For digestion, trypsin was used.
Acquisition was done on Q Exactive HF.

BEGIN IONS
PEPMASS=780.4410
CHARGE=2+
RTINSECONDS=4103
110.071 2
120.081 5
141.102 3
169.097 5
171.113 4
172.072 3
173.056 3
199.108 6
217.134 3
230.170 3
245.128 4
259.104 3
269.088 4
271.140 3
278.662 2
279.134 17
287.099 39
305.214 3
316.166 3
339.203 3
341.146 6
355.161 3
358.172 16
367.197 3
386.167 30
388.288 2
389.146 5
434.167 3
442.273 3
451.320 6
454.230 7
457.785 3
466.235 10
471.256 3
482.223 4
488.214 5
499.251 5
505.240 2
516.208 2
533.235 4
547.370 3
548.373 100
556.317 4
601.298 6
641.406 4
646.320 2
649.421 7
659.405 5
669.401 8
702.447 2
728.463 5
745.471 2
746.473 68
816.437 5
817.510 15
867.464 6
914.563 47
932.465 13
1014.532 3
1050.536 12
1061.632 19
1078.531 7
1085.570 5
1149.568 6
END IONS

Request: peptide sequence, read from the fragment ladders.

The precursor ion at m/z 780.4410 carries charge 2+, so its neutral mass is 1558.867 Da.

y series | from C-terminus | start H2O + H+ (19.018):
y1 451.320: +432.302 = K(+304.21)
y2 548.373: +97.053 = P
y3 649.421: +101.048 = T
y4 746.473: +97.052 = P
y5 817.510: +71.037 = A
y6 914.563: +97.053 = P
y7 1061.632: +147.069 = F
Subtract the last y ion from the whole peptide (MH+): 498.24 = a gap that this step does not resolve

b series, reading in from the N-terminus, initial value a proton (1.007):
b2 173.056: +172.049 = perhaps D + G (order unknown)
b3 287.099: +114.043 = N
b4 386.167: +99.068 = V
b5 499.251: +113.084 = L/I
b6 646.320: +147.069 = F

Result: <gap 172.049>NVLFPAPTPK[TMTpro], incomplete where a mass is shown. Mass does not tell L from I, so L stands for either.

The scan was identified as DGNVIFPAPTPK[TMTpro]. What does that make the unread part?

Gap 172.049 -> DG (172.048)
The peptide's calculated mass is 1558.868 Da.

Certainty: high, 99%
Peak identities:
* 548.373 = y2
* 746.473 = y4
* 914.563 = y6
* 287.099 = b3
* 386.167 = b4
* 1061.632 = y7
* 358.172 = a4
* 817.510 = y5
* 649.421 = y3
* 451.320 = y1
* 199.108 = internal PT
* 499.251 = b5
* 728.463 = y4-H2O
* 169.097 = internal PA
* 120.081 = imm. F
* 482.223 = b5-NH3
* 245.128 = internal FP
* 171.113 = internal PT-CO
* 269.088 = b3-H2O
* 271.140 = internal GNV
* 141.102 = internal PA-CO
* 305.214 = whole tag
* 367.197 = internal PAPT
* 471.256 = a5
* 173.056 = b2
* 316.166 = internal FPA
* 217.134 = internal FP-CO
* 172.072 = internal GN
* 259.104 = a3
* 457.785 = y6++
* 646.320 = b6